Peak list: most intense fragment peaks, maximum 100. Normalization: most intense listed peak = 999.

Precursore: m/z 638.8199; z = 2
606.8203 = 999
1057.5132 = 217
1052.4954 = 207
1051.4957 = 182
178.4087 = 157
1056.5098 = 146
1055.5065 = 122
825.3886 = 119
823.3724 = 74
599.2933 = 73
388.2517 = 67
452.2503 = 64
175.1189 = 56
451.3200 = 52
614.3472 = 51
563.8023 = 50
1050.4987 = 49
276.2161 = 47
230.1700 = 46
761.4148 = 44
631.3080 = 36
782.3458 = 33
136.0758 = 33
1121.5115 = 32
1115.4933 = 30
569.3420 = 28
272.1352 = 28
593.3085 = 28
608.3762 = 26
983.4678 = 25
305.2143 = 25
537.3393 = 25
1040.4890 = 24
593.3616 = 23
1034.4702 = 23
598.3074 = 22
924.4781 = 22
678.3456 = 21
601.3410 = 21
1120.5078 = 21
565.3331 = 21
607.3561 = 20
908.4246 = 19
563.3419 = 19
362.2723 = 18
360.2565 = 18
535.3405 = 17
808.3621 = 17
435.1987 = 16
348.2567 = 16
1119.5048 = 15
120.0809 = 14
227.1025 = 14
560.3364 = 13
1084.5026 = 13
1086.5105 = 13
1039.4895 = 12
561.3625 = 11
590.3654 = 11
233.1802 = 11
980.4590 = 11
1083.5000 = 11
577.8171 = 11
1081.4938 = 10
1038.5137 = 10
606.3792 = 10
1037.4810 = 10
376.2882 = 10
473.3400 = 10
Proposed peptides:
1) [TMTpro]-M[Oxidation]PEFYNR | 85%
2) something unlisted | 15%
Elemental formula: C51[13C]7H86N12[15N]2O16S
Calculated mass: 1275.6242 Da
Precursor error: +0.8 ppm
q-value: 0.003
From protein: Argininosuccinate synthase (ASS1, P00966)
Taxon: Homo sapiens
Precursor neutral mass: 1275.625 Da
Order not shown by the fragments: P2-E3, F4-N6
Annotated peaks:
m/z 175.1189: y1
m/z 599.2933: y4
m/z 825.3886: y6
m/z 452.2503: b1
m/z 678.3456: b3
m/z 272.1352: y2-NH3
m/z 435.1987: y3-NH3
m/z 808.3621: y6-NH3
m/z 614.3472: b3-CH4SO
m/z 761.4148: b4-CH4SO
m/z 924.4781: b5-CH4SO
m/z 1084.5026: b6-H2O
m/z 606.8203: precursor-CH4SO++
m/z 120.0809: Imm-F
m/z 136.0758: Imm-Y
m/z 305.2143: cleaved tag

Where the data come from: The material is from Homo sapiens. Experimental condition: strain: HCT116; material: cell lysate; extract: soluble fraction after 48-58 °C heat gradient; multiplexed treatments: water control, O-acetyl-ADP-ribose, ADP-ribose, nicotinamide, NAD, AMP (1 mM each). The proteins underwent trypsin digestion. Spectra were acquired by HCD fragmentation; the instrument was Orbitrap Fusion Lumos.